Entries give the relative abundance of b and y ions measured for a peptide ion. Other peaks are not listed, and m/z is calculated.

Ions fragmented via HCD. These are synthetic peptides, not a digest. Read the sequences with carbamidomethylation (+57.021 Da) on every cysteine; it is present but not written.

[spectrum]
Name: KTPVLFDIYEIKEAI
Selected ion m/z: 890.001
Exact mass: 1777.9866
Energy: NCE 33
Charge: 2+
mz=132.102; I=24; annotation=y1
mz=203.139; I=13; annotation=y2
mz=230.150; I=61; annotation=b2
mz=327.203; I=5; annotation=b3
mz=332.182; I=5; annotation=y3
mz=426.271; I=8; annotation=b4
mz=457.771; I=5; annotation=b8^2
mz=460.277; I=100; annotation=y4
mz=539.355; I=17; annotation=b5
mz=573.361; I=32; annotation=y5
mz=686.424; I=17; annotation=b6
mz=702.403; I=20; annotation=y6
mz=775.429; I=15; annotation=y13^2
mz=788.935; I=20; annotation=b13^2
mz=801.451; I=27; annotation=b7
mz=824.453; I=15; annotation=b14^2
mz=865.467; I=22; annotation=y7
mz=914.535; I=35; annotation=b8
mz=1077.598; I=19; annotation=b9
mz=1093.578; I=14; annotation=y9
mz=1206.641; I=51; annotation=b10
mz=1240.646; I=17; annotation=y10
mz=1319.725; I=22; annotation=b11
mz=1353.730; I=13; annotation=y11

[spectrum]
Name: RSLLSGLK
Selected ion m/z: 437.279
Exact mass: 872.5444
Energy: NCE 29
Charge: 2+
mz=147.113; I=79; annotation=y1
mz=235.658; I=1; annotation=b4^2
mz=244.140; I=1; annotation=b2
mz=260.197; I=12; annotation=y2
mz=279.174; I=2; annotation=b5^2
mz=307.685; I=1; annotation=b6^2
mz=317.218; I=9; annotation=y3
mz=357.224; I=6; annotation=b3
mz=404.250; I=11; annotation=y4
mz=470.309; I=13; annotation=b4
mz=517.334; I=3; annotation=y5
mz=557.341; I=10; annotation=b5
mz=614.362; I=100; annotation=b6
mz=630.419; I=2; annotation=y6
mz=717.451; I=6; annotation=y7
mz=727.446; I=70; annotation=b7

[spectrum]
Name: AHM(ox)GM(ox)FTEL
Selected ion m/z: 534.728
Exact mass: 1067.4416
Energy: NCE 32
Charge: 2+
mz=132.102; I=100; annotation=y1
mz=209.103; I=58; annotation=b2
mz=261.145; I=16; annotation=y2
mz=280.601; I=21; annotation=b5^2
mz=356.139; I=27; annotation=b3
mz=362.192; I=8; annotation=y3
mz=404.659; I=51; annotation=b7^2
mz=413.160; I=19; annotation=b4
mz=469.181; I=13; annotation=b8^2
mz=560.196; I=99; annotation=b5
mz=707.264; I=68; annotation=b6
mz=808.312; I=32; annotation=b7
mz=937.354; I=57; annotation=b8

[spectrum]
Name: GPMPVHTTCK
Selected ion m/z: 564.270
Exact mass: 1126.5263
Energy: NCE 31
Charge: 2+
mz=147.113; I=5; annotation=y1
mz=155.081; I=51; annotation=b2
mz=286.122; I=9; annotation=b3
mz=307.143; I=4; annotation=y2
mz=323.652; I=4; annotation=y5^2
mz=373.187; I=2; annotation=y6^2
mz=383.175; I=1; annotation=b4
mz=408.191; I=4; annotation=y3
mz=421.713; I=38; annotation=y7^2
mz=482.243; I=2; annotation=b5
mz=487.233; I=7; annotation=y8^2
mz=491.218; I=1; annotation=b9^2
mz=509.239; I=11; annotation=y4
mz=535.760; I=4; annotation=y9^2
mz=619.302; I=3; annotation=b6
mz=646.298; I=20; annotation=y5
mz=720.350; I=1; annotation=b7
mz=745.366; I=7; annotation=y6
mz=821.397; I=2; annotation=b8
mz=842.419; I=100; annotation=y7
mz=973.459; I=17; annotation=y8
mz=981.428; I=3; annotation=b9

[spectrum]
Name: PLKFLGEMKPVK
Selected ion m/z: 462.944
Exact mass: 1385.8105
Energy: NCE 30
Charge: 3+
mz=147.113; I=100; annotation=y1
mz=211.144; I=47; annotation=b2
mz=246.181; I=12; annotation=y2
mz=300.199; I=7; annotation=b5^2
mz=301.688; I=23; annotation=y5^2
mz=339.239; I=21; annotation=b3
mz=343.234; I=73; annotation=y3
mz=393.231; I=11; annotation=b7^2
mz=394.720; I=11; annotation=y7^2
mz=451.262; I=14; annotation=y8^2
mz=471.329; I=24; annotation=y4
mz=486.307; I=21; annotation=b4
mz=524.797; I=29; annotation=y9^2
mz=588.844; I=96; annotation=y10^2
mz=599.392; I=8; annotation=b5
mz=602.369; I=23; annotation=y5
mz=620.860; I=15; annotation=b11^2
mz=645.386; I=61; annotation=y11^2
mz=731.412; I=17; annotation=y6
mz=785.456; I=15; annotation=b7
mz=788.433; I=57; annotation=y7
mz=901.518; I=29; annotation=y8
mz=916.496; I=9; annotation=b8
mz=1048.586; I=32; annotation=y9